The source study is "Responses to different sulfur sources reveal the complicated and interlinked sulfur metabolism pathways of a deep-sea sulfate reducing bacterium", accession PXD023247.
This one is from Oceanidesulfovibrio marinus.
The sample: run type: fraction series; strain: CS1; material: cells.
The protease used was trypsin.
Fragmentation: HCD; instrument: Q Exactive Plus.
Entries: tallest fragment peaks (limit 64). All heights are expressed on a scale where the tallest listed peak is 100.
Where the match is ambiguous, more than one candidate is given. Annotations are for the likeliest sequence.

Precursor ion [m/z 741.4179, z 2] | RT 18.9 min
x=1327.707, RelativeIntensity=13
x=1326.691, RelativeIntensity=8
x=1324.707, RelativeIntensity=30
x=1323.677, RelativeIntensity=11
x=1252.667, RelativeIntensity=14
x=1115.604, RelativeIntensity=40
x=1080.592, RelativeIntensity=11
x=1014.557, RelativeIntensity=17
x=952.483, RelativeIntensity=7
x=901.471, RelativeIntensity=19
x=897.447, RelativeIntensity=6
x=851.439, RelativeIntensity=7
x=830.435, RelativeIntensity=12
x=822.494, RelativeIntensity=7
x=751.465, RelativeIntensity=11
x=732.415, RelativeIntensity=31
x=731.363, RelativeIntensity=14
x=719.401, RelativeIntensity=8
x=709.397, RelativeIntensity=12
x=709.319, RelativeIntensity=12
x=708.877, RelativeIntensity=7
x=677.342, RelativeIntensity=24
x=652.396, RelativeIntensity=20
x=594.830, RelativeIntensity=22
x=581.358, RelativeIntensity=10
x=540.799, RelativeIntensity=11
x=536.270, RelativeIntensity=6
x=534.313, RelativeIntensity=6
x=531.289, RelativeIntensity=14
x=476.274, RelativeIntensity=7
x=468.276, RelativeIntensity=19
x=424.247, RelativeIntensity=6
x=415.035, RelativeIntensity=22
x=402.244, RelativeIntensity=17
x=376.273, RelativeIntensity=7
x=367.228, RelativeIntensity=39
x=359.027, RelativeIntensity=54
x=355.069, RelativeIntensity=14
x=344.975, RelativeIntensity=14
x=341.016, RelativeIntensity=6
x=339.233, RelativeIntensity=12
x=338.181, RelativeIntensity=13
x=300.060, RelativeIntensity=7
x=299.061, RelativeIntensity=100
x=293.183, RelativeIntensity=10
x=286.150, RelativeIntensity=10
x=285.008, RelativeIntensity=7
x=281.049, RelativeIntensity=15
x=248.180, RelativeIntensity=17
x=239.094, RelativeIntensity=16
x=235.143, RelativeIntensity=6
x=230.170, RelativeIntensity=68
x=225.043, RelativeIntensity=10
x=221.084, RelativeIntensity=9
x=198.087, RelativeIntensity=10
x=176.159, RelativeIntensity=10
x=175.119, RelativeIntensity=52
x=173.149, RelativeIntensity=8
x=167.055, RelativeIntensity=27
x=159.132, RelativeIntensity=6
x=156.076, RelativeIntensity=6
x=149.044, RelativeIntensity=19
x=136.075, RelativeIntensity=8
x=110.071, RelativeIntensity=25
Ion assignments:
110.071: immonium H
175.119: y1
230.170: tag ion
286.150: y2-NH3
339.233: a1
367.228: b1
402.244: y3
468.276: b2
476.274: b7^2
531.289: y4
540.799: b8^2
581.358: b3
652.396: b4
731.363: y6
732.415: p-H2O^2
751.465: b5
822.494: b6
830.435: y7
901.471: y8
1014.557: y9
1080.592: b8
1115.604: y10
Peptide: (tmt)-HTLAVAEEVQR
Posterior probability: 0.99
Modified residues: a TMT 6/10/11-plex tag on the N-terminus
Molecular formula: C61[13C]4H109N18[15N]O20
Calculated monoisotopic mass: 1480.8201 Da
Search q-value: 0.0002